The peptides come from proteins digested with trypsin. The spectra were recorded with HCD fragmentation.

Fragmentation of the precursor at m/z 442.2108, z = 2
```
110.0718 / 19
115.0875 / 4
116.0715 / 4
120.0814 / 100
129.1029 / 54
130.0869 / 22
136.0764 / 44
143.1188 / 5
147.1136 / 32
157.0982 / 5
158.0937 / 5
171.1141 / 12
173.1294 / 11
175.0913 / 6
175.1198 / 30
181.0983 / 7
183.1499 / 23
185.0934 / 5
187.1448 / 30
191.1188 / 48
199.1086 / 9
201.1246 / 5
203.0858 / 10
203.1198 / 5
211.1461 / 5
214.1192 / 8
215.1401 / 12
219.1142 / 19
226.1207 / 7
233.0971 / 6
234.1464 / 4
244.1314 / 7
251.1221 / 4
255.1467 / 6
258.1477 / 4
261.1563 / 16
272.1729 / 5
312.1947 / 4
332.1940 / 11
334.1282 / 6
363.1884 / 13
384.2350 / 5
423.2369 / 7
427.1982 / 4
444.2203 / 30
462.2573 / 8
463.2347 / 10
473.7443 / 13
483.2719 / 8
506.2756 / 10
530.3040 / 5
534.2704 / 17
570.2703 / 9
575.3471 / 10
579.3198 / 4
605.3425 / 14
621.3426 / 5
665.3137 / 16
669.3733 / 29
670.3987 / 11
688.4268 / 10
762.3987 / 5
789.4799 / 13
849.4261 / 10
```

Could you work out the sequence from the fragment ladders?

Precursor (2+) at m/z 442.2108: neutral mass 882.407 Da.

Starting from water plus a proton (19.018), the y series reads from the C-terminus:
y1 147.1136: +128.0958 = K
y2 261.1563: +114.0427 = N
y3 332.1940: +71.0377 = A
y4 463.2347: +131.0407 = M
y5 534.2704: +71.0357 = A
y6 665.3137: +131.0433 = M
From the final y ion to the full peptide (MH+): 218.10 = a gap that fits A + F (order open)

Sequence with mass gaps: [218.10]MAMANK.

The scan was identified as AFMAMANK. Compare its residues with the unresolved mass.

Gap 218.10 -> AF (218.106)
The whole peptide comes to 882.409 Da, against 882.407 measured.

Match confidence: 99%
Ions assigned:
- 147.1136: y1
- 261.1563: y2
- 332.1940: y3
- 463.2347: y4
- 534.2704: y5
- 665.3137: y6
- 219.1142: b2
- 129.1029: y1-H2O
- 130.0869: y1-NH3
- 244.1314: y2-NH3
- 191.1188: a2
- 334.1282: int(MAM)
- 120.0814: immonium F